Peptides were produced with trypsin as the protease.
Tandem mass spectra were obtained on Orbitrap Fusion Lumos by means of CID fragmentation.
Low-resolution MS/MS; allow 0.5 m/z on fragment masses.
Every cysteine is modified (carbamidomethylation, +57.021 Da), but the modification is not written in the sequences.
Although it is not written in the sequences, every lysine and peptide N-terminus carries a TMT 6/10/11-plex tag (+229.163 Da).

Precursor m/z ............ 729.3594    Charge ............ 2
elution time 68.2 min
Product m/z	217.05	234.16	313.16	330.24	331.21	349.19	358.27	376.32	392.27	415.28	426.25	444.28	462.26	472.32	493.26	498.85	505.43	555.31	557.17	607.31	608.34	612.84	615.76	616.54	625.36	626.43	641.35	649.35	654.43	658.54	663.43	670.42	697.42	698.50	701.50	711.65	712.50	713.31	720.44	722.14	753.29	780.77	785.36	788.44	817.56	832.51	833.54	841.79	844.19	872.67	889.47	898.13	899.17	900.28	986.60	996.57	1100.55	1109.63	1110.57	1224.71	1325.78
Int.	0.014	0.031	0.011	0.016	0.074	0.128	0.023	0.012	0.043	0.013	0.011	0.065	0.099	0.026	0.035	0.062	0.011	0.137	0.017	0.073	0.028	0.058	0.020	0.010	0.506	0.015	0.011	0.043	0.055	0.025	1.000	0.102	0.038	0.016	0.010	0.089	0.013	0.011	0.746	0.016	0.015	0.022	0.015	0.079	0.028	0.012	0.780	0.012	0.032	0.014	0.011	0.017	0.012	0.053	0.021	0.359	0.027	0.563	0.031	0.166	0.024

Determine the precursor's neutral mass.
That works out to 1456.704 Da: (m/z − 1.00728) × 2.

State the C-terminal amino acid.
Asparagine, N.

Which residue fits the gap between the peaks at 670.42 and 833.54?
A residue mass of 163.06, that of tyrosine (Y), matches the observed gap of 163.12.

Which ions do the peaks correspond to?
b6: 833.54
parent-H2O(2+): 720.44
b8: 1109.63
y5: 625.36
b7: 996.57
b9: 1224.71
y3: 349.19
b5: 670.42
y4: 462.26
y6: 788.44
y3-H2O: 331.21
y5-H2O: 607.31
y2: 234.16
b8 iso1: 1110.57
y10: 1100.55
b3: 472.32
b10: 1325.78
b1: 358.27
y8: 986.60
y5 iso1: 626.43

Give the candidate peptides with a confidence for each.
QGGPTYYIDTN
ID confidence: confident, 99%
Other contenders: none found